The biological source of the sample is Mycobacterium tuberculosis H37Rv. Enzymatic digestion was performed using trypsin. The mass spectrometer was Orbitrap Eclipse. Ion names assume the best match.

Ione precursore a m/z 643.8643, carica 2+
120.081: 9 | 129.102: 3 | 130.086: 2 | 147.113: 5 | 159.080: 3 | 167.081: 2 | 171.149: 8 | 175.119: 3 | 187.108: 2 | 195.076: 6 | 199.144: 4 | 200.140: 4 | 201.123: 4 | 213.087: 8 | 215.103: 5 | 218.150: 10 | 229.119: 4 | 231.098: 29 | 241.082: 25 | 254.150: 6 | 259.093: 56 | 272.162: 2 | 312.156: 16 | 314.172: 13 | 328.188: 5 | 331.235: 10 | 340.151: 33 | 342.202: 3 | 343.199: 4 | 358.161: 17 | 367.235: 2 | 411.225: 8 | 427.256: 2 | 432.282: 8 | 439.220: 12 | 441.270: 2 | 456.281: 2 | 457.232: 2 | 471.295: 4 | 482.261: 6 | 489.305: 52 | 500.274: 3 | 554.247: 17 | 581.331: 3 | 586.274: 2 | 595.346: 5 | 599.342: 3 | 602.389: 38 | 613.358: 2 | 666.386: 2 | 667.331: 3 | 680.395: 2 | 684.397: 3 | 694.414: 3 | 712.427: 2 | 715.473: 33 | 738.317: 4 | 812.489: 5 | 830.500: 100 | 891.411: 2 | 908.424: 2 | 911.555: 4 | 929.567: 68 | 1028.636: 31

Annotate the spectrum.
[(147.113, "y1"), (218.150, "y2"), (331.235, "y3"), (432.282, "y4"), (489.305, "y5"), (602.389, "y6"), (715.473, "y7"), (830.500, "y8"), (929.567, "y9"), (1028.636, "y10"), (259.093, "b2"), (358.161, "b3"), (457.232, "b4"), (129.102, "y1-H2O"), (130.086, "y1-NH3"), (200.140, "y2-H2O"), (201.123, "y2-NH3"), (471.295, "y5-H2O"), (812.489, "y8-H2O"), (911.555, "y9-H2O"), (456.281, "y9-H2O++"), (241.082, "b2-H2O"), (340.151, "b3-H2O"), (439.220, "b4-H2O"), (554.247, "b5-H2O"), (667.331, "b6-H2O"), (231.098, "a2"), (171.149, "int VV-CO"), (187.108, "int VD-CO"), (199.144, "int VV"), (215.103, "int VD"), (229.119, "int EV"), (254.150, "int IGT-H2O"), (272.162, "int IGT"), (314.172, "int VVD"), (328.188, "int EVV"), (342.202, "int DLI"), (343.199, "int GTLA"), (427.256, "int VVDL"), (441.270, "int VDLI")]

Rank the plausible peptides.
EEVVDLIGTLAK
Certainty: firm

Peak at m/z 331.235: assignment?
That's y3 at m/z 331.235, in other words the last 3 residues (LAK), charge 1+.